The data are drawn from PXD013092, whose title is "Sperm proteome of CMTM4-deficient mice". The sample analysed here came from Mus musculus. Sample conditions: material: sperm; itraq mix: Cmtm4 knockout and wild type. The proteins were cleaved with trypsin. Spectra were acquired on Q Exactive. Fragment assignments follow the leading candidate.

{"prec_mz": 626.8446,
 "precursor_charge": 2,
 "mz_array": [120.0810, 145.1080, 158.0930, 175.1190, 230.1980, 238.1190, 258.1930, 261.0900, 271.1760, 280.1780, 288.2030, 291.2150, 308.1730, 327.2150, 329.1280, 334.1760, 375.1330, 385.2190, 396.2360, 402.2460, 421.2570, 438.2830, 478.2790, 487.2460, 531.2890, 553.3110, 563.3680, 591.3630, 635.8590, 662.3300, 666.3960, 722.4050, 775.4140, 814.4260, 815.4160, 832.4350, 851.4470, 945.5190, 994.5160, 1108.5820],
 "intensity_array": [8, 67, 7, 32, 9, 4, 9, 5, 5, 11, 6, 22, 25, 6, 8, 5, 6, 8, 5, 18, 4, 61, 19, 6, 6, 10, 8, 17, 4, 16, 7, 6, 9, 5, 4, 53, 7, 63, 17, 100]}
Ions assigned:
145.11: tag ion
158.09: y1-NH3
175.12: y1
261.09: int. ME
271.18: y2-NH3
280.18: a1
288.20: y2
308.17: b1
375.13: int. MEN
385.22: y3-NH3
402.25: y3
421.26: b2
478.28: b3
531.29: y4
563.37: a4
591.36: b4
662.33: y5
722.41: b5
775.41: y6
814.43: y7-H2O
815.42: y7-NH3
832.44: y7
851.45: b6
945.52: y8
Putative peptide: [iTRAQ4plex]-YLGLMENLR, secure
PTMs: an iTRAQ 4-plex tag on the N-terminus
Elemental formula: C53[13C]3H93N14[15N]O15S
Calculated mass: 1251.6767 Da
Precursor mass error: -1.7 ppm
Share of listed intensity explained: 59%
Backbone bonds with an ion: 8 of 8
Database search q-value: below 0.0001
Protein match: Unconventional myosin-Ic (Myo1c, Q9WTI7)
Residues: 648-656
Observed mass: 1251.675 Da